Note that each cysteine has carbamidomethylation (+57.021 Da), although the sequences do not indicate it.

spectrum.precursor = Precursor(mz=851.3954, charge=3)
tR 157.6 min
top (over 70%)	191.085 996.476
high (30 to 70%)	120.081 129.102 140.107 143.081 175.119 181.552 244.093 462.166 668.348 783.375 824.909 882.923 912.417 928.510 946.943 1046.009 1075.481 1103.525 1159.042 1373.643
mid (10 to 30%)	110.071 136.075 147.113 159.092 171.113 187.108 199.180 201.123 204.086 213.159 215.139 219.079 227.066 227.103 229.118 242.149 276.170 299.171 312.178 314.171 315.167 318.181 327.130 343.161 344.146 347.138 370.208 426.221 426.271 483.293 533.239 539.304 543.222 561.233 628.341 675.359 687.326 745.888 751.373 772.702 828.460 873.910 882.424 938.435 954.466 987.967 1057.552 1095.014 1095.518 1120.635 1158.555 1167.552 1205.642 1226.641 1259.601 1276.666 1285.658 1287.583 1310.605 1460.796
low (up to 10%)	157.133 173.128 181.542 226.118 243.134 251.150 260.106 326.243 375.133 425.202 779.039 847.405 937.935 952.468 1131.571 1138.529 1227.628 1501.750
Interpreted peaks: 175.119 = y1 +R, 312.178 = y2 +H, 426.221 = y3 +N, 539.304 = y4 +I, 668.348 = y5 +E, 783.375 = y6 +D, 912.417 = y7 +E, 1075.481 = y8 +Y, 1259.601 = y9 +K(+56.03), 1373.643 = y10 +N, 687.326 = y10++, 1501.750 = y11 +K, 751.373 = y11++, 824.909 = y12++ +F, 882.424 = y13++ +D, 946.943 = y14++ +E, 996.476 = y15++ +V, 1046.009 = y16++ +V, 1103.525 = y17++ +D, 1167.552 = y18++ +Q, 219.079 = b2 +SM, 347.138 = b3 +Q, 462.166 = b4 +D, 561.233 = b5 +V, 873.910 = y13-NH3++, 937.935 = y14-H2O++, 938.435 = y14-NH3++, 987.967 = y15-NH3++, 1095.014 = y17-NH3++, 1158.555 = y18-H2O++, 1159.042 = y18-NH3++, 543.222 = b5-H2O, 191.085 = a2, 533.239 = a5, 201.123 = int. VE-CO, 215.139 = int. EI-CO, 229.118 = int. VE, 243.134 = int. EI, 244.093 = int. QD, 260.106 = int. MQ, 276.170 = int. FK, 299.171 = int. NK(+56.03), 314.171 = int. DVV, 343.161 = int. QDV, 344.146 = int. VED, 375.133 = int. MQD, 110.071 = imm(H), 120.081 = imm(F), 136.075 = imm(Y), 882.923 = y13++ 13C, 1095.518 = y17-NH3++ 13C
Top hit: SMQDVVEDFKNK(+56.03)YEDEINHR - 90%
Modifications: propionylation on K12 | Formula: C109H166N30O39S | Mass error: -0.2 ppm | Backbone bonds with an ion: 18 of 19 | Neutral mass: 2551.164 Da | Order not fixed by the main ion series: S1-M2

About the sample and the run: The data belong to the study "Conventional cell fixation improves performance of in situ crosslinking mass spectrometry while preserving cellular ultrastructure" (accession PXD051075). Species listed for the study: Escherichia coli and Homo sapiens. Conditions of this sample: strain: A549; material: cells; treatment: 4% formaldehyde fixation; dose: 1 mM labeling reagent; time: 30 min labeling; medium: Ham's F-12K with 10% FBS. The proteins underwent trypsin digestion. The fragmentation method was HCD, and the measurements were made on Orbitrap Eclipse.